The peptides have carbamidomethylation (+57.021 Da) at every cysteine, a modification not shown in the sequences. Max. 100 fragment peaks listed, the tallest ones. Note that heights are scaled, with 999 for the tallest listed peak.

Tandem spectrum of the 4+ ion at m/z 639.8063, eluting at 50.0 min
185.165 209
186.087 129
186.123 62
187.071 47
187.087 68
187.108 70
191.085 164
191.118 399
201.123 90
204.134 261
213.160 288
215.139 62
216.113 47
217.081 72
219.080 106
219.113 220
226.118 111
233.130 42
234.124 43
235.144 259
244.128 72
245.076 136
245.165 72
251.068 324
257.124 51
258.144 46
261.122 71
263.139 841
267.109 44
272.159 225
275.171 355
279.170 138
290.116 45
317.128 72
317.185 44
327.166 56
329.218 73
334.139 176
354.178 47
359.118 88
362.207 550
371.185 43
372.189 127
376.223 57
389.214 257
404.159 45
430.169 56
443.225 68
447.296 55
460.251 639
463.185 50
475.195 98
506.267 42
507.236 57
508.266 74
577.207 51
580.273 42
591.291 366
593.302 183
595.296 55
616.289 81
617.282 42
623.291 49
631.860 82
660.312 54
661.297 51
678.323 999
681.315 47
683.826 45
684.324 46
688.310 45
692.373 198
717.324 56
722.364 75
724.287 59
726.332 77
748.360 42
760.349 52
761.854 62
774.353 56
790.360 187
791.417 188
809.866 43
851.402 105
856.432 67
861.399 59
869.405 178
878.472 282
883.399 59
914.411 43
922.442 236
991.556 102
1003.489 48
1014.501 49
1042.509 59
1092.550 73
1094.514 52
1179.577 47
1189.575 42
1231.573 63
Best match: FADENFKLQ[Deamidated]HYGAGWLSMANAGK - 50%; or FADEN[Deamidated]FKLQHYGAGWLSMANAGK - 45%
The doubt is over which residue is modified.
Assignments, taking the likeliest candidate:
y7: 678.323
y5: 460.251
a2: 191.118
y6: 591.291
y3: 275.171
y2: 204.134
y4: 389.214
b2: 219.113
b14++: 790.360
b3: 334.139
int GAG: 186.087
y4-NH3: 372.189
int DEN: 359.118
b10++: 616.289
b12++: 726.332
int MAN: 317.128
y2-NH3: 187.108
y5-NH3: 443.225
b10: 1231.573
y2-H2O: 186.123
b13++: 761.854
b15++: 883.399
b6: 724.287
b12-H2O++: 717.324
int Q[Deamidated]HY: 430.169
y7-H2O: 660.312
b9: 1094.514
y7-NH3: 661.297
int ANA: 257.124
b4: 463.185
y3-NH3: 258.144
int SMA: 290.116
int SMAN: 404.159

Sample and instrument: Sample details: organism: Heteractis magnifica; material: tentacle tissue. For digestion, trypsin was used. The fragmentation method was HCD, and the measurements were made on Q Exactive.